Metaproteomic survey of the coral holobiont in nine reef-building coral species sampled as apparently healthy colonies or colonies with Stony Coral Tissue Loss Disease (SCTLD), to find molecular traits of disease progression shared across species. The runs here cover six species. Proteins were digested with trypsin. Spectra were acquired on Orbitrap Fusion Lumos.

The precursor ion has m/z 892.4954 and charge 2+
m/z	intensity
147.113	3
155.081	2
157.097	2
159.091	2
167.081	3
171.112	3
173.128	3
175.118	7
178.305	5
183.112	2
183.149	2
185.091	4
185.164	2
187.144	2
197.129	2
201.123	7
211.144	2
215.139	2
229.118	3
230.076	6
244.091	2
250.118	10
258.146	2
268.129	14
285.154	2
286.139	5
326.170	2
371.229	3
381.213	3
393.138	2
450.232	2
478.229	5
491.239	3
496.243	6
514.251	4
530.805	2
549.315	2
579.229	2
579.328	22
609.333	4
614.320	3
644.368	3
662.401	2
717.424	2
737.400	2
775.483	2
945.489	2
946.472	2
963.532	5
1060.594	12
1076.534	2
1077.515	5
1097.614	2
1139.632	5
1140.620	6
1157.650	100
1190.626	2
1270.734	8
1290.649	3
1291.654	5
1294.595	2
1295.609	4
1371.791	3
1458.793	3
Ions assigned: {"1157.650": "y(11)", "579.328": "y(11)²⁺", "268.129": "int PST-H2O", "1060.594": "y(10)", "1270.734": "y(12)", "201.123": "a(2)", "175.118": "y(1)", "496.243": "b(5)-H2O", "1140.620": "y(11)-NH3", "963.532": "y(9)", "286.139": "int PST", "514.251": "b(5)", "185.091": "int PS", "609.333": "b(6)-H2O", "229.118": "b(2)", "1371.791": "y(13)", "167.081": "int PS-H2O", "171.112": "int IG", "1458.793": "y(14)", "530.805": "y(10)²⁺", "183.149": "int LP-CO", "549.315": "y(5)", "775.483": "y(7)", "662.401": "y(6)", "215.139": "int TL", "326.170": "b(3)", "211.144": "int LP", "187.144": "int TL-CO", "157.097": "int PS-CO", "197.129": "int TL-H2O", "155.081": "int PG"}
Candidate: DLPSTLPPGMLIGAVFR [99%]
PTMs: none; Chemical formula: C82H134N20O22S; Theoretical neutral mass: 1782.9702 Da; Matched intensity: 71%; Precursor neutral mass: 1782.976 Da